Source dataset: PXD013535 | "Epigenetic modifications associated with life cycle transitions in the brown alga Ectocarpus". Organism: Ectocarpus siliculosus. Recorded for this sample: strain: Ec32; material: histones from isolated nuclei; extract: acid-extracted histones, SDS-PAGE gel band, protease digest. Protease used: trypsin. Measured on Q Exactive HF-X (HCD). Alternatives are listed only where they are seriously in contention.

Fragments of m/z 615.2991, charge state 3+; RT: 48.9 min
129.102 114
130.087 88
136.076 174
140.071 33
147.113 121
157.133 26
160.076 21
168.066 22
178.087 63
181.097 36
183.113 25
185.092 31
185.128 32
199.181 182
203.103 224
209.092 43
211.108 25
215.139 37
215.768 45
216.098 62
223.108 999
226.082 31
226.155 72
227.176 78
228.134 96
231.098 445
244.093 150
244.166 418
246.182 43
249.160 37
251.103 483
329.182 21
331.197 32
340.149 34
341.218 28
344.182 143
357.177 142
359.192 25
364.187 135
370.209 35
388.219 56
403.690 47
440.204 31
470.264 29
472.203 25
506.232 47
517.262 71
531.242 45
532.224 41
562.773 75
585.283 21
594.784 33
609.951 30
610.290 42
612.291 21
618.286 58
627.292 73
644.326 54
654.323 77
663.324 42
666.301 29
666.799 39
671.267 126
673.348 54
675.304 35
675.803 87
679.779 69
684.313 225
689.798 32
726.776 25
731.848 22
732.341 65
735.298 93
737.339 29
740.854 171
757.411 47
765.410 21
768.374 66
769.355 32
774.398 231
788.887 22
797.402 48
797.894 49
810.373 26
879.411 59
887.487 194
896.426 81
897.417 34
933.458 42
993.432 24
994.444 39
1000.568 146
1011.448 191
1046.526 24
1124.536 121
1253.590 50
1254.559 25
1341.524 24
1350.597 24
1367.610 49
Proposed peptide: SYILNELDQNHEGSPK
Confidence in the match: 0.99
Explained intensity: 62%; Backbone bonds with an ion: 14 of 15; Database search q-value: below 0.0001; Source protein: ATP-dependent Clp protease ATP-binding subunit clpA homolog (clpC, D1J7B8); Taxon: Ectocarpus siliculosus; Precursor neutral mass: 1842.875 Da; Stretches of unproven order: S1-Y2
Fragment annotation: [(223.108, "a2"), (251.103, "b2"), (244.166, "y2"), (684.313, "y12^2+"), (1011.448, "y9"), (199.181, "int IL-CO"), (136.076, "imm Y"), (740.854, "y13^2+"), (244.093, "int NE"), (357.177, "int LNE"), (364.187, "b3"), (147.113, "y1"), (1124.536, "y10"), (129.102, "y1-H2O"), (228.134, "int LN"), (130.087, "y1-NH3"), (675.803, "y12-NH3^2+"), (896.426, "y8"), (227.176, "int IL"), (654.323, "y6"), (562.773, "y10^2+"), (627.292, "y11^2+"), (226.155, "y2-H2O"), (517.262, "y5"), (768.374, "y7"), (732.341, "y13-NH3^2+"), (216.098, "int NE-CO"), (618.286, "y11-H2O^2+"), (388.219, "y4"), (1253.590, "y11"), (1367.610, "y12"), (797.402, "y14^2+"), (506.232, "y9^2+"), (370.209, "y4-H2O"), (675.304, "y12-H2O^2+"), (331.197, "y3"), (185.092, "int SP"), (226.082, "int NE-H2O"), (440.204, "y8-NH3^2+"), (470.264, "int ILNE"), (341.218, "int ILN"), (472.203, "int NELD"), (993.432, "y9-H2O"), (1350.597, "y12-NH3"), (731.848, "y13-H2O^2+"), (788.887, "y14-NH3^2+")]
Another precursor seems to contribute: TEIITNSLDPK [z=2] - b2 231.098, b3 344.182, y3 359.192, y6 673.348, y7 774.398, y8 887.487, y9 1000.568